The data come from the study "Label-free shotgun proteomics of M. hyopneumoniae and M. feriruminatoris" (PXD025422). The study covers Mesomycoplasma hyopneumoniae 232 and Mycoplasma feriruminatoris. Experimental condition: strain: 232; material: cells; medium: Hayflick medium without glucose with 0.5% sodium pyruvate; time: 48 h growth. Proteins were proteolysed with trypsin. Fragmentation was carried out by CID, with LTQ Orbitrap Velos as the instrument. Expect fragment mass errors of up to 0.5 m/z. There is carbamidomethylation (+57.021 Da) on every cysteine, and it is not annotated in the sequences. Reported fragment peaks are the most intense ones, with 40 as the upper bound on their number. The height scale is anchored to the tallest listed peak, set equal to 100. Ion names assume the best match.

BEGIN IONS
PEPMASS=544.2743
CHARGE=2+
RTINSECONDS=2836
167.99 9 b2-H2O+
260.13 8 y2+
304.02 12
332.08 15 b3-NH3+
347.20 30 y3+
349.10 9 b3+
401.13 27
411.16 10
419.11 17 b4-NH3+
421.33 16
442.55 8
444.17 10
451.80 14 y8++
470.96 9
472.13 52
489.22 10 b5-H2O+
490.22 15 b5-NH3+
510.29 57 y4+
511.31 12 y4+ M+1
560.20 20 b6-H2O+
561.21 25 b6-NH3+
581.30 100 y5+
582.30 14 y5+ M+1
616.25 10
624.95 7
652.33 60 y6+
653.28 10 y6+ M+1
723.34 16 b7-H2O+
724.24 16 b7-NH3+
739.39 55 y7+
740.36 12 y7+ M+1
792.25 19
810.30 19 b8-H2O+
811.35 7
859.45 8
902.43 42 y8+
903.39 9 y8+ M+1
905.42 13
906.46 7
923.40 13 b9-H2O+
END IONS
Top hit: QGYSAAYSLK
Assignment confidence: 99%
Elemental formula: C49H74N12O16; Calculated mass: 1086.5346 Da; Precursor error: -0.5 ppm; Explained intensity: 74%; Backbone bonds with an ion: 7 of 9; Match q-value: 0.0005; Order not fixed by the main ion series: Q1-G2, L9-K10